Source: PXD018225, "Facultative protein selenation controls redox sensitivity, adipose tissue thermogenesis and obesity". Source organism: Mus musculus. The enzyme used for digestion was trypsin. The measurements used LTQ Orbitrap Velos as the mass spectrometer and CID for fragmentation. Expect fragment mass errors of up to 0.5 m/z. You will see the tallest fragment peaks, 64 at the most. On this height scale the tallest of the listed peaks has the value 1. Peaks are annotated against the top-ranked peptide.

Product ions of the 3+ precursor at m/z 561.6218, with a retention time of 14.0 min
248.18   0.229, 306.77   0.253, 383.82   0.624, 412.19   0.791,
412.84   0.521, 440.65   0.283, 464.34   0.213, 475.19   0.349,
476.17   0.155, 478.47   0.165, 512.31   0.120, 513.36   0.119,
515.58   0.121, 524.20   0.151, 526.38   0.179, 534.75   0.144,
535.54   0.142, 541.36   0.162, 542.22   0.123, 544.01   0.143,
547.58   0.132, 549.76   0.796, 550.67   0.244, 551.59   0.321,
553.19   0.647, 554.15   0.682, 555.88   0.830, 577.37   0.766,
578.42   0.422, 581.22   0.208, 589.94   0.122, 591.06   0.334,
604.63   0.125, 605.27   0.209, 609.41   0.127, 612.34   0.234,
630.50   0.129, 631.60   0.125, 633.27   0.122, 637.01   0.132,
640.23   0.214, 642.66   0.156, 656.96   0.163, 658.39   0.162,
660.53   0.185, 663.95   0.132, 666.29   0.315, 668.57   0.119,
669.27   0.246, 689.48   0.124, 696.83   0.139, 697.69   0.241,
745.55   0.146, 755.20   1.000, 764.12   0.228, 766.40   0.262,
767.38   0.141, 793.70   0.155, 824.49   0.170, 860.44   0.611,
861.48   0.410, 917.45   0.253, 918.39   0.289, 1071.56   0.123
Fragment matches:
755.20  b13^2+
555.88  p-H2O^3+
412.19  y8^2+
577.37  b3
554.15  y11^2+
383.82  y7^2+
860.44  b6
861.48  b6 13C
475.19  y4
766.40  y7
306.77  y5^2+
917.45  b7
669.27  y6
612.34  y5
464.34  b2
605.27  b10^2+
767.38  y7 13C
1071.56  b9
633.27  b11^2+
Call: [TMT6plex]-SFLPGEGPGHGQDR 99%
Modifications: a TMT 6/10/11-plex tag on the N-terminus
Chemical formula: C70[13C]4H112N21[15N]O23
Monoisotopic mass: 1681.8375 Da
Bonds covered: 9 of 13
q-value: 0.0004
Protein match: SH3 and PX domain-containing protein 2B (Sh3pxd2b, A2AAY5)
Organism: Mus musculus
Neutral mass: 1681.844 Da
Order not fixed by the main ion series: S1-F2, P4-E6, Q12-D13